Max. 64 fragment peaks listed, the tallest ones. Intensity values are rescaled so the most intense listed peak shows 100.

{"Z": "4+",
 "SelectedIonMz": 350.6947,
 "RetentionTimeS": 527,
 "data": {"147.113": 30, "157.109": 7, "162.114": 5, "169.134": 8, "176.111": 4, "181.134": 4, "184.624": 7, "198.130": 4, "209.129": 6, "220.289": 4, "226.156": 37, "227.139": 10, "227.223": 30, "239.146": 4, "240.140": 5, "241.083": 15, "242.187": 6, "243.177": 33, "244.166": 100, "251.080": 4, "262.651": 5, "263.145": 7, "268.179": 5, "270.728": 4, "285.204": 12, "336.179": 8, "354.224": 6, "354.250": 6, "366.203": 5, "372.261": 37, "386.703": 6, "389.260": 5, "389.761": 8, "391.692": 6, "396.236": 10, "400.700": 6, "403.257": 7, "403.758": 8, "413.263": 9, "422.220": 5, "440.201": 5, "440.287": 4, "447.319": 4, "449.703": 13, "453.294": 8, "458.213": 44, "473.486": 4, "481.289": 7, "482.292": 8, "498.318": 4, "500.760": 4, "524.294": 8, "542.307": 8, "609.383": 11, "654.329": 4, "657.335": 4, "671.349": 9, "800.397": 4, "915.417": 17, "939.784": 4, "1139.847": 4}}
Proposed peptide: RKQEEEDIKPK (99%)
Mods: none
Formula: C59H102N18O21
Calculated mass: 1398.7467 Da
Matched intensity: 66%
Bonds covered: 9 of 10
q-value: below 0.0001
From protein: DNA topoisomerase I (top1a, Q1ED17)
Protein positions: 160-170
Species: Danio rerio
Neutral mass: 1398.750 Da
Peak identities:
* 147.113 = y1
* 198.130 = b3-18^2+
* 226.156 = y2-18
* 227.139 = y2-17
* 242.187 = internal IK
* 243.177 = y4^2+
* 244.166 = y2
* 262.651 = b4-18^2+
* 263.145 = b4-17^2+
* 268.179 = b2-17
* 285.204 = b2
* 336.179 = b5^2+
* 354.250 = y3-18
* 372.261 = y3
* 391.692 = b6-18^2+
* 396.236 = b3-17
* 400.700 = b6^2+
* 413.263 = b3
* 449.703 = b7-17^2+
* 458.213 = b7^2+
* 524.294 = b4-18
* 542.307 = b4
* 654.329 = b5-17
* 671.349 = b5
* 800.397 = b6
* 915.417 = b7

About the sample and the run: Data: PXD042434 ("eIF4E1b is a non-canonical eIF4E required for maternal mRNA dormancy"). Biological source: Danio rerio. Peptides were produced with trypsin as the protease. MS/MS fragmentation: HCD.